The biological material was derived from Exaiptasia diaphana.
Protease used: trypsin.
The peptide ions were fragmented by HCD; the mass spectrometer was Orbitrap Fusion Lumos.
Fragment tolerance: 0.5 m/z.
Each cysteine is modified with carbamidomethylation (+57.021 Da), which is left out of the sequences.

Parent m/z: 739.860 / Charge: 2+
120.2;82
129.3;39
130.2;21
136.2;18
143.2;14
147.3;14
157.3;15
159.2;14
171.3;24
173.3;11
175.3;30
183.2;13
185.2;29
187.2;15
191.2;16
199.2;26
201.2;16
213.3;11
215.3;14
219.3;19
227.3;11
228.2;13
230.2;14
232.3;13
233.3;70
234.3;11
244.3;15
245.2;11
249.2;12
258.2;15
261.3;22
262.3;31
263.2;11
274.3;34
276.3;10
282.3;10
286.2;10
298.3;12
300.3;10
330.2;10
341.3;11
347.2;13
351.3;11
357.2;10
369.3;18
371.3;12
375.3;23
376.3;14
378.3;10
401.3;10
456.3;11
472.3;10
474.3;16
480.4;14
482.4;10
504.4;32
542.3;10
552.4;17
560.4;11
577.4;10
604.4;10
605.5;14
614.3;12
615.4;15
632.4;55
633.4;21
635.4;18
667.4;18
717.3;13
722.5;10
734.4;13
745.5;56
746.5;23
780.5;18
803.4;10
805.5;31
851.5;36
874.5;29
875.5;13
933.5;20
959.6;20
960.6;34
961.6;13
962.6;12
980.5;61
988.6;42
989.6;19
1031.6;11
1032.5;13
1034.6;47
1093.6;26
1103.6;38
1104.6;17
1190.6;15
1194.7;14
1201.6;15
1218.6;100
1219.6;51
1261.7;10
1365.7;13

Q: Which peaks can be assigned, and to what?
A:
- 175.3: y1+
- 262.3: y2+
- 375.3: y3+
- 504.4: y4+
- 632.4: y5+
- 745.5: y6+
- 874.5: y7+
- 988.6: y8+
- 1103.6: y9+
- 552.4: y9++
- 1218.6: y10+
- 1365.7: y11+
- 261.3: b2+
- 376.3: b3+
- 605.5: b5+
- 734.4: b6+
- 244.3: y2-H2O+
- 615.4: y5-NH3+
- 1201.6: y10-NH3+
- 717.3: b6-NH3+
- 233.3: a2+
- 577.4: a5+
- 120.2: Imm-F
- 633.4: y5+ 13C
- 746.5: y6+ 13C
- 875.5: y7+ 13C
- 989.6: y8+ 13C
- 1219.6: y10+ 13C

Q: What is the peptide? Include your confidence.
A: LFDDNEIQEISR
Posterior probability: 0.99

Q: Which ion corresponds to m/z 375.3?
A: The peak at m/z 375.3 belongs to y3+, i.e. the last 3 residues (ISR), charge 1+.

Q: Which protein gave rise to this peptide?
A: Vesicle-fusing ATPase (A0A913X8W8), residues 685 to 696.

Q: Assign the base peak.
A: The peak at m/z 1218.6 is assigned to y10+, which represents the last 10 residues (DDNEIQEISR), charge 1+.